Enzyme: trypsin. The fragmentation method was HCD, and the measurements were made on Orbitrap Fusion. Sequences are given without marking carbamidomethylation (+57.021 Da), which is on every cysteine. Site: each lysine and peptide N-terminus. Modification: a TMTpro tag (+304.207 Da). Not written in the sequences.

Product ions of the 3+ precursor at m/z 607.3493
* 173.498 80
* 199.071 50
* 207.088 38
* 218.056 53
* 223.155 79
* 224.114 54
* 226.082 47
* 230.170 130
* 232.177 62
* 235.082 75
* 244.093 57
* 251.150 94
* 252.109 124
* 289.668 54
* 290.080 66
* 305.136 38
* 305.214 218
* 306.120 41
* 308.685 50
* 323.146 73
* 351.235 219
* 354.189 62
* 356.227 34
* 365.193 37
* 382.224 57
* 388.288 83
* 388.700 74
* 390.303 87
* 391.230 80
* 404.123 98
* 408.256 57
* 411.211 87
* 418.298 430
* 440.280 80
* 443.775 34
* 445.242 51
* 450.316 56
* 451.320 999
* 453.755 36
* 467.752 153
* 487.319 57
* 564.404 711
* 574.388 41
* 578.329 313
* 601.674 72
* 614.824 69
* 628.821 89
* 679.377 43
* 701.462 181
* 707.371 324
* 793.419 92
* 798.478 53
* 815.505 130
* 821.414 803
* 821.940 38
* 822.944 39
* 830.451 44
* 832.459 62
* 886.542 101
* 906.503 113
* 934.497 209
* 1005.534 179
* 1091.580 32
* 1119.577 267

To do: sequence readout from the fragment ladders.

The precursor is at m/z 607.3493, its charge is 3+, and its neutral mass is 1819.026 Da.

y ions: C-terminus first, starting mass water plus a proton (19.018):
y1 451.320: +432.302 = K(+304.21)
y2 564.404: +113.084 = L/I
y3 701.462: +137.058 = H
y4 815.505: +114.043 = N
y5 886.542: +71.037 = A
Delta mass, final y ion to intact peptide (MH+): 933.49 = a gap of unknown composition

b series read N-terminus first; origin at a proton (1.007):
b1 418.298: +417.291 = L/I with the terminal +304.21
b2 578.329: +160.031 = C(+57.02)
b3 707.371: +129.042 = E
b4 821.414: +114.043 = N
b5 934.497: +113.083 = L/I
b6 1005.534: +71.037 = A
b7 1119.577: +114.043 = N
From the last b ion to the whole peptide (MH+, less water): 682.45 = a gap of unknown composition

The matched sequence, LCENIANHLK, has a theoretical mass of 1819.027 Da. The mass differences alone cannot distinguish L from I.

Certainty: near certain
Peak identities: [(223.155, "internal HL-CO"), (224.114, "internal NH-CO"), (226.082, "internal EN-H2O"), (244.093, "internal EN"), (251.150, "internal HL"), (252.109, "internal NH"), (290.080, "internal CE"), (305.214, "tag ion"), (323.146, "internal ANH"), (351.235, "y3++"), (365.193, "internal NHL"), (390.303, "a1"), (404.123, "internal CEN"), (408.256, "y4++"), (418.298, "b1"), (443.775, "y5++"), (451.320, "y1"), (564.404, "y2"), (578.329, "b2"), (601.674, "precursor-NH3+++"), (628.821, "b8++"), (679.377, "a3"), (701.462, "y3"), (707.371, "b3"), (793.419, "a4"), (798.478, "y4-NH3"), (815.505, "y4"), (821.414, "b4"), (886.542, "y5"), (906.503, "a5"), (934.497, "b5"), (1005.534, "b6"), (1091.580, "a7"), (1119.577, "b7")]